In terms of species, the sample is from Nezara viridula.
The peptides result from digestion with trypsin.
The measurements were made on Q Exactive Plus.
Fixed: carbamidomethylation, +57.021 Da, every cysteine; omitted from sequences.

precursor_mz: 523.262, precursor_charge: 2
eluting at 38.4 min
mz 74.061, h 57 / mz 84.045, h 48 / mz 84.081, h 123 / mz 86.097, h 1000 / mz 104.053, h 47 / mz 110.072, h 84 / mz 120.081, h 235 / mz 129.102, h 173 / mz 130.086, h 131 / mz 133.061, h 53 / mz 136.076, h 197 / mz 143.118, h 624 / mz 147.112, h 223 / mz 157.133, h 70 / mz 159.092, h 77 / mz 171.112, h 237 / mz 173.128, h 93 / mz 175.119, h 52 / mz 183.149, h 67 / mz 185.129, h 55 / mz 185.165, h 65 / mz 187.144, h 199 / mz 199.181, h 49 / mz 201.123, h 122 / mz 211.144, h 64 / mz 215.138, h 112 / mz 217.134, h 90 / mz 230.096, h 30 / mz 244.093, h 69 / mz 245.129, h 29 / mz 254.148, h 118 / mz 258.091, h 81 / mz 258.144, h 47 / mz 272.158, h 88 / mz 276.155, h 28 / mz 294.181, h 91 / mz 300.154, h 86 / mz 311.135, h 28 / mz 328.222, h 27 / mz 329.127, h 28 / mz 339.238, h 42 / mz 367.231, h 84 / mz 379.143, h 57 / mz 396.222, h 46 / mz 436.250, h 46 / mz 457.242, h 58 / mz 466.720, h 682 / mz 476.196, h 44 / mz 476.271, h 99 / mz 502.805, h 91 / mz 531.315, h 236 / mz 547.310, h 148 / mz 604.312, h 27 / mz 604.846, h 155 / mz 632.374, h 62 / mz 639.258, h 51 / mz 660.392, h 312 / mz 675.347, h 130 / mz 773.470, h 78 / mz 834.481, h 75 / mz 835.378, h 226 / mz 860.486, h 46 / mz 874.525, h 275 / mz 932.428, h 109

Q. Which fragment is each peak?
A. 84.081 imm. K-NH3, 86.097 imm. L/I, 120.081 imm. F, 129.102 y1-H2O, 130.086 y1-NH3, 136.076 imm. Y, 147.112 y1, 183.149 a2, 211.144 b2, 294.181 y2, 329.127 int. PCA, 379.143 int. CAF, 457.242 y3, 466.720 y7 2+, 476.196 int. PCAF, 604.312 y4, 639.258 int. PCAFY, 675.347 y5, 835.378 y6, 932.428 y7

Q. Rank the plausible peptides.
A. LPCAFYFK 99%

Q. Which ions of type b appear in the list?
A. b2.

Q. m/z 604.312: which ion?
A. m/z 604.312 is assigned as y4, that is, the last 4 residues (FYFK), charge 1+.

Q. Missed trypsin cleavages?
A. No site was missed.

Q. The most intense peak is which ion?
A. The peak at m/z 86.097 is imm. L/I: the immonium ion of leucine or isoleucine.